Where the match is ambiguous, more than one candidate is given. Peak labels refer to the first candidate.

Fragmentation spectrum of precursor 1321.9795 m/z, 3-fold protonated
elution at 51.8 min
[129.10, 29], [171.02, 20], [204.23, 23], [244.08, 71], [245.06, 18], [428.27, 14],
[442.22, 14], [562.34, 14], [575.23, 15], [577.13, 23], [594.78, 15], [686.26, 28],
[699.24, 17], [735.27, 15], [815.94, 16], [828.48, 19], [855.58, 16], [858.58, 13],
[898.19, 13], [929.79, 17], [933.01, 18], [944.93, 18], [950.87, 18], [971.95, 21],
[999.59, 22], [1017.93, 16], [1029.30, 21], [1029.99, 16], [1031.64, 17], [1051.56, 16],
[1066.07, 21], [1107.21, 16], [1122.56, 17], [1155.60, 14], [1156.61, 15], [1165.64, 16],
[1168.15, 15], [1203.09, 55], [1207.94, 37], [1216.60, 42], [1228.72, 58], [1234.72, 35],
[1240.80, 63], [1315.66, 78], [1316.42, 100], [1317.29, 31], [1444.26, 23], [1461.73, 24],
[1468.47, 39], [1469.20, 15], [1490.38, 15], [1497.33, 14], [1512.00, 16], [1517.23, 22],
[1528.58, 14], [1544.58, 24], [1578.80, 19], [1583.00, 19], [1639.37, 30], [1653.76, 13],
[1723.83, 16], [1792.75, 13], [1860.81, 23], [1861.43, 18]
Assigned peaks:
y2 +PK: 244.08
y6: 686.26
y10: 1155.60
y14: 1583.00
y18++: 950.87
y20++ +GV: 1029.30
y24++: 1216.60
b5: 577.13
b18: 1792.75
b21++ +LGV: 1031.64
b30++: 1468.47
y1-H2O: 129.10
Suggested sequence: AFRSDSHGLGSSLTDSSSLGVGASCRPSSQPIMSQNLPK via the M+2 peak
Conf.: fairly confident
Modified residues: none | Molecular formula: C164H269N51O59S2 | Calculated monoisotopic mass: 3960.9058 Da | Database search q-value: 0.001 | From protein: SLIT-ROBO Rho GTPase-activating protein 2 (Srgap2, Q91Z67) | Stretches of unproven order: A1-D5, S6-D15, G20-V21, G22-C25, R26-S29, P31-M33, S34-L37, P38-K39

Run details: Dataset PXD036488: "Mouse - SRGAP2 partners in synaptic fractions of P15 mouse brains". The sample derives from Mus musculus. enzyme=trypsin. Measured on Orbitrap Fusion (HCD). Low-resolution MS/MS; allow 0.5 m/z on fragment masses.